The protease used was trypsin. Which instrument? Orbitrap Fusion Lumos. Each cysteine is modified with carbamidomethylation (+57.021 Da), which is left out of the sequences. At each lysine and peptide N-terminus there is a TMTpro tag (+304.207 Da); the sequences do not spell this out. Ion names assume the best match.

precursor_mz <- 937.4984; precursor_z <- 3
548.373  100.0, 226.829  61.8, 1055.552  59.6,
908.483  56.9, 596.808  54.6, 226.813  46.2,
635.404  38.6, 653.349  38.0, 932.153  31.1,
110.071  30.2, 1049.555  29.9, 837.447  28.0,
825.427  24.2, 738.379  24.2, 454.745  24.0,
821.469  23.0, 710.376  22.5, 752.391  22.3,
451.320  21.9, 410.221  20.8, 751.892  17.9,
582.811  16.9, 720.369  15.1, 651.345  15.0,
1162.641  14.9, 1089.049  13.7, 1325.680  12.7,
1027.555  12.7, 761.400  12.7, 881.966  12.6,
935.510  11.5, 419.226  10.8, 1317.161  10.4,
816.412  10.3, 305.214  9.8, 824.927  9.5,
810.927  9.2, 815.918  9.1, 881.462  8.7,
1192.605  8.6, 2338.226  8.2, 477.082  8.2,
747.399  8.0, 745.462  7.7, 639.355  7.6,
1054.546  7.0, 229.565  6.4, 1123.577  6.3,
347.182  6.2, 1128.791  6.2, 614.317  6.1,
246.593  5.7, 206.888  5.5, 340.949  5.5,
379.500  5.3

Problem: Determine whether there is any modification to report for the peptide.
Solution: The answer is no.

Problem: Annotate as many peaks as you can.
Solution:
110.07  immonium H
305.21  whole tag
451.32  y1
548.37  y2
596.81  b9²⁺
635.40  y3
651.35  b4
653.35  b10²⁺
710.38  b11²⁺
720.37  b5-H2O
738.38  b5
751.89  b12-H2O²⁺
752.39  b12-H2O²⁺ 13C
815.92  b13-H2O²⁺
816.41  b13-NH3²⁺
821.47  y5
824.93  b13²⁺
837.45  b6
881.46  b14²⁺
881.97  b14²⁺ 13C
908.48  b7
935.51  y6
1027.56  a8
1049.56  y7
1055.55  b8
1162.64  y8
1192.61  b9

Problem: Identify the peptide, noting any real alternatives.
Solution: GSMASVAFHLNTQLNNGESPK
Certainty: very strong, 99%

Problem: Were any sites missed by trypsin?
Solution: None were missed.

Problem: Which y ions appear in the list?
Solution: y1, y2, y3, y5, y6, y7 and y8.

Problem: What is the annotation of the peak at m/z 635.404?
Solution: The signal at m/z 635.404 corresponds to y3, namely the last 3 residues (SPK), charge 1+.

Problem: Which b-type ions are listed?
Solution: b4, b5, b6, b7, b8, b9, b10, b11, b13 and b14.